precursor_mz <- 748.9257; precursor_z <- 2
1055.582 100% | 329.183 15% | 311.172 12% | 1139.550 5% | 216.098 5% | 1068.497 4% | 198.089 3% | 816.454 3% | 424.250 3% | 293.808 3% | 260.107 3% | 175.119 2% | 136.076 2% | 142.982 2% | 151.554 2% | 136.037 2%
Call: QSLLPAAVASVVGER [90%]
Calculated mass: 1495.8358 Da
Precursor mass error: +0.7 ppm
From protein: RING-type E3 ubiquitin transferase (LOC113493052, A0A7E5VEF0)
Position in protein: 358-372
Taxon: Trichoplusia ni
Observed mass: 1495.837 Da
Annotation: [(175.12, "y1"), (198.09, "b2-H2O"), (216.10, "b2"), (311.17, "b3-H2O"), (329.18, "b3"), (424.25, "b4-H2O"), (816.45, "y8"), (1055.58, "y11")]

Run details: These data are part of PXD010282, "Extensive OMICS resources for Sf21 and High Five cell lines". Species listed for the study: Spodoptera frugiperda and Trichoplusia ni. Conditions of this sample: strain: High Five; material: cells; extract: tryptic peptides, high pH reversed-phase prefractionated; method: MaxQuant Andromeda peak list, HCD FTMS. The proteins were cleaved with trypsin. Fragments with a clear isotope pattern were recalculated as singly charged ions.